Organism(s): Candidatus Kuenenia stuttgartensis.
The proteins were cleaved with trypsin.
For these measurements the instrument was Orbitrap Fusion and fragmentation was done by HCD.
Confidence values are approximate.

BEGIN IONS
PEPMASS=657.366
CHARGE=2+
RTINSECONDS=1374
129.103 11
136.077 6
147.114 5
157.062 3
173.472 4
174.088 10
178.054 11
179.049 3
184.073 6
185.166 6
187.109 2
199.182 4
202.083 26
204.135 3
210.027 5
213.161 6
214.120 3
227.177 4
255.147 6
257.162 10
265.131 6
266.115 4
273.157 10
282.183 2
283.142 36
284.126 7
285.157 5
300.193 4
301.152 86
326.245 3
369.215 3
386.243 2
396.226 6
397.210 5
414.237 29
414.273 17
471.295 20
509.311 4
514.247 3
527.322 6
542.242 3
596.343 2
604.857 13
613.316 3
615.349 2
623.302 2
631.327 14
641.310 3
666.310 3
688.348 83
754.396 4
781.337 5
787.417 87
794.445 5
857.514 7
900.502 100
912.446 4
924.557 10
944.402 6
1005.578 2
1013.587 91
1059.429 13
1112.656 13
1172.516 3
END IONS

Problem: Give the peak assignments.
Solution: y1 = 147.114, y4 = 414.273, y5 = 471.295, y6 = 631.327, y7 = 688.348, y8 = 787.417, y9 = 900.502, y10 = 1013.587, y11 = 1112.656, b2 = 202.083, b3 = 301.152, b4 = 414.237, b5 = 527.322, y1-H2O = 129.103, y3-NH3 = 300.193, b2-H2O = 184.073, b3-H2O = 283.142, b3-NH3 = 284.126, b4-H2O = 396.226, b4-NH3 = 397.210, b5-H2O = 509.311, a2 = 174.088, a3 = 273.157, a4 = 386.243, int(VI-CO) = 185.166, int(SV) = 187.109, int(II-CO) = 199.182, int(VI) = 213.161, int(II) = 227.177, int(VII) = 326.245

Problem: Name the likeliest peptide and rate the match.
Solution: NSVIIVGC[Carbamidomethyl]GPGLK (99%)

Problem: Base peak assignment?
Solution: The annotation at m/z 900.502 is y9, which stands for the last 9 residues (IVGCGPGLK), charge 1+.

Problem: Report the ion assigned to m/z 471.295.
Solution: m/z: 471.295 | Ion: y5 | Description: the last 5 residues (GPGLK), charge 1+

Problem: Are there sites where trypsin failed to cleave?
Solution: Missed cleavages: none.